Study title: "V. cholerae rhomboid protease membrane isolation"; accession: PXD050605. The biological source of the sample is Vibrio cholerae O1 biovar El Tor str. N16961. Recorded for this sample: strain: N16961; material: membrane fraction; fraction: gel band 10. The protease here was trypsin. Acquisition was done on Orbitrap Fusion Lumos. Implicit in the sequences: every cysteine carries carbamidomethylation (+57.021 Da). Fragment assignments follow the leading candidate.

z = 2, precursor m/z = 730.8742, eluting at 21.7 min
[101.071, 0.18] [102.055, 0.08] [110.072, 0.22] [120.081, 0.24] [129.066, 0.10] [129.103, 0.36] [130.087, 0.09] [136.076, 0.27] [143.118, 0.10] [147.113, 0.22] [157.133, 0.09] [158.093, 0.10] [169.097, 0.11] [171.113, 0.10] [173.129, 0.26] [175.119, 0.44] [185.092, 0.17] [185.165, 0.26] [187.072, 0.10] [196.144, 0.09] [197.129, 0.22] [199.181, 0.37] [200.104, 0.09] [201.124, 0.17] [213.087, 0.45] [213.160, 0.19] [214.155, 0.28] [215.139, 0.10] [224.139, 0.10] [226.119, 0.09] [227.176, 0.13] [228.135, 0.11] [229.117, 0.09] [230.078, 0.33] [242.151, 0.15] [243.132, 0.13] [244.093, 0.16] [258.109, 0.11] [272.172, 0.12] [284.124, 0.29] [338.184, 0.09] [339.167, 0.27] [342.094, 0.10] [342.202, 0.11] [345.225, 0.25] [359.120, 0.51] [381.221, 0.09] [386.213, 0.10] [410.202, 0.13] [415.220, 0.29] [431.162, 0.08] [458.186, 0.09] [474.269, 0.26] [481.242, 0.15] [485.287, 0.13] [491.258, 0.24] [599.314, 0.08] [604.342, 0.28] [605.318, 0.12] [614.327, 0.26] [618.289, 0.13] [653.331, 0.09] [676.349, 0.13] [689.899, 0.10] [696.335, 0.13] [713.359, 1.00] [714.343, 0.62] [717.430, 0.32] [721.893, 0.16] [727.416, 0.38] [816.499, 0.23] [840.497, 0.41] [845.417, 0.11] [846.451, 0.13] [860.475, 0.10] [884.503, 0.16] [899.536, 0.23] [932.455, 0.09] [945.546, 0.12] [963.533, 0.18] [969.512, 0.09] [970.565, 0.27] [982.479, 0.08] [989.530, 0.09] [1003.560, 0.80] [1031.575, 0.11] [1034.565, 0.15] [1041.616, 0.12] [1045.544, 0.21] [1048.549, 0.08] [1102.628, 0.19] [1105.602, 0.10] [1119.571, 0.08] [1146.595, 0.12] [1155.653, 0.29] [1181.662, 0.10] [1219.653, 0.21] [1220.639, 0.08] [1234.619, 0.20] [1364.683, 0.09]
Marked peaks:
- y1 +R, 175.119
- y2 +P, 272.172
- y3 +N, 386.213
- y4 +V, 485.287
- y5 +E, 614.327
- y6 +I, 727.416
- y7 +L, 840.497
- y8 +Y, 1003.560
- y9 +V, 1102.628
- b2 +DN, 230.078
- b3 +E, 359.120
- b4 +V, 458.186
- y1-17, 158.093
- b3-17, 342.094
- immonium E, 102.055
- immonium Y, 136.076
Ranking:
1. DNEVYLIEVNPR [99%]
Modified residues: none; Precursor error: +2.1 ppm; Explained intensity: 22%; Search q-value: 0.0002; Source protein: Carbamoyl phosphate synthase large chain (carB, Q9KPH9); Neutral mass: 1459.734 Da; Residues the ladder does not order: D1-N2
Further peaks fit a co-eluting peptide: LIDASTAEIVETAK, charge 2, m/z 730.90; its peaks: y1 147.113, b2 227.176, b3 342.202, y8 860.475, y10 1048.549, y12 1234.619